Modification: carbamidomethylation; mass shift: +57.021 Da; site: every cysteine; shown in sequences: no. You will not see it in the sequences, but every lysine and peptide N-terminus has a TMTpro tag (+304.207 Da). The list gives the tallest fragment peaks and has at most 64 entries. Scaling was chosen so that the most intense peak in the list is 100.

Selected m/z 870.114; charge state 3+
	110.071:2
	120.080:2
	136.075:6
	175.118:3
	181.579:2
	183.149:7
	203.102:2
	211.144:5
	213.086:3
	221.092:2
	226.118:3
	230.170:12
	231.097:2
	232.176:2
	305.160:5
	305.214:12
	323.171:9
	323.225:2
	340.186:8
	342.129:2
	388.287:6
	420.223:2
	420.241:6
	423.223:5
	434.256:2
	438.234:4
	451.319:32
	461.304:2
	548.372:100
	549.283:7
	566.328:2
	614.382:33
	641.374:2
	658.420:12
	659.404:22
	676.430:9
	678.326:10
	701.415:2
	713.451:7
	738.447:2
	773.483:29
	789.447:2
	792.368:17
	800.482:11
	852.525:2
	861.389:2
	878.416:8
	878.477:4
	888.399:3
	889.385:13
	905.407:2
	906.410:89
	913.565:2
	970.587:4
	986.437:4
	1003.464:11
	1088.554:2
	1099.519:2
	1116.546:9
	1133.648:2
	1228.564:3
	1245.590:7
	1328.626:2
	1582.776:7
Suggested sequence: DEENNPLETEYGLSVYK (confidence 99%)
Modifications: only the fixed ones | Formula: C103[13C]14H180N22[15N]4O40 | Calculated monoisotopic mass: 2607.3201 Da | Backbone bonds with an ion: 15 of 16 | From protein: DNA replication licensing factor MCM3 (Mcm3, P25206) | Residues whose order the peaks leave open: T9-E10
Peak annotations:
mz,ion
906.410,b5
614.382,y2
451.319,y1
792.368,b4
889.385,b5-NH3
305.214,tag ion
1003.464,b6
800.482,y4
678.326,b3
1116.546,b7
340.186,int PLE
878.416,a5
549.283,b2
183.149,int PL-CO
713.451,y3
1245.590,b8
420.241,b1
136.075,imm. Y
211.144,int PL
970.587,y6
986.437,b6-NH3
1228.564,b8-NH3
888.399,b5-H2O
213.086,int ET-H2O
221.092,int YG
231.097,int ET
1099.519,b7-NH3
1088.554,a7
913.565,y5
1133.648,y7
1328.626,b9-H2O
203.102,int ET-CO

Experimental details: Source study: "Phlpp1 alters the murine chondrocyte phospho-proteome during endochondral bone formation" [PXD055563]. The sample was prepared from Mus musculus. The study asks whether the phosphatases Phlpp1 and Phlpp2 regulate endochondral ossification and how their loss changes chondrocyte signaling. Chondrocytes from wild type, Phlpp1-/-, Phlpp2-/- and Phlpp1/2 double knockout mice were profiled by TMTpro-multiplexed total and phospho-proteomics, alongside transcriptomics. Conditions of this sample: material: chondrocytes; extract: total protein (unenriched); fraction: 05. The sample was digested using trypsin. The data come from Orbitrap Fusion Lumos.